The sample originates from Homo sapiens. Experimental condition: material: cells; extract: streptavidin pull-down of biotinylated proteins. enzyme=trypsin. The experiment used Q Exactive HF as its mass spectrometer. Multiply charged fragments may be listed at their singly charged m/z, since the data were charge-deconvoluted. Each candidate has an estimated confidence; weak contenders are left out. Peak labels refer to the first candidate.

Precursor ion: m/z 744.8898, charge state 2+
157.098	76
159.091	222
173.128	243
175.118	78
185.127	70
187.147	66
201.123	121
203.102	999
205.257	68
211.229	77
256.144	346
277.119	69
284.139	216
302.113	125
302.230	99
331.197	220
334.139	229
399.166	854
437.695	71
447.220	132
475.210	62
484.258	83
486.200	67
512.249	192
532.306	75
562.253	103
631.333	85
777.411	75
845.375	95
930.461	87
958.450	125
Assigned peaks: 203.10 [y(2) +PS]; 331.20 [y(3) +K]; 777.41 [y(7)]; 201.12 [b(2) +IS]; 484.26 [b(4) +PW]; 173.13 [a(2)]; 334.14 [FEG internal]; 399.17 [PWD internal]; 447.22 [LFEG internal]; 486.20 [SPWD internal]; 512.25 [PWDL internal]; 159.09 [Imm-W]
Potential peptides: {"ISPWDLFEGLKPS": "very likely, 85%"}
Formula: C71H105N15O20
Calculated mass: 1487.7660 Da
Mass error: -0.7 ppm
Species: Homo sapiens
Observed mass: 1487.765 Da
Termini: one end was not made by the enzyme